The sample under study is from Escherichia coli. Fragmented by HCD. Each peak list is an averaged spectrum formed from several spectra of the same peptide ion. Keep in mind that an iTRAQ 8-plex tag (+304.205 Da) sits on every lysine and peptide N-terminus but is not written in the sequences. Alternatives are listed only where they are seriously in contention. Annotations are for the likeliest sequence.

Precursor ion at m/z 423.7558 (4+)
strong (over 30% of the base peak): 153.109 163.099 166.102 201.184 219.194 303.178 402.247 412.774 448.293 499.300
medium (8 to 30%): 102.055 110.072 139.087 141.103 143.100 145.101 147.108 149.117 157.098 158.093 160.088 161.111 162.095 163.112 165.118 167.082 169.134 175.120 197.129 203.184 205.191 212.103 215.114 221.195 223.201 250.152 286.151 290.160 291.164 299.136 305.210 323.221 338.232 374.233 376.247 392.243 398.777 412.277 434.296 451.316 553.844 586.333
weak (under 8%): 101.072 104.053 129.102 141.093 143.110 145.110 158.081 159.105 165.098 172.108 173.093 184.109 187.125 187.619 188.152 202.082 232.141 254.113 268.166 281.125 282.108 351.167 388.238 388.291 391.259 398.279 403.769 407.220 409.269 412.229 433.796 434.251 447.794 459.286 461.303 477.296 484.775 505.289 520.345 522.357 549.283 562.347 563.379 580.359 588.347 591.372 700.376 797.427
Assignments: 175.12 -> y1 +R, 232.14 -> y2 +G, 303.18 -> y3 +A, 402.25 -> y4 +V, 499.30 -> y5 +P, 250.15 -> y5^2, 586.33 -> y6 +S, 700.38 -> y7 +N, 797.43 -> y8 +P, 392.24 -> b1 +S, 412.77 -> b2^2 +K, 448.29 -> b3^2 +A, 553.84 -> b5^2 +PN, 158.09 -> y1-17, 215.11 -> y2-17, 286.15 -> y3-17, 403.77 -> b2-18^2, 588.35 -> b6-18^2, 268.17 -> internal PVA, 281.13 -> internal PNS-18, 299.14 -> internal PNS, 305.21 -> intact tag
Candidate: SKAPNSPVAGR
Est. probability: 0.99
Elemental formula: C59[13C]14H126N22[15N]2O21
Calculated monoisotopic mass: 1690.9940 Da
Share of listed intensity explained: 31%
Protein match: Phosphate acetyltransferase (pta, P0A9M8)
Location: 638-648
Order not fixed by the main ion series: none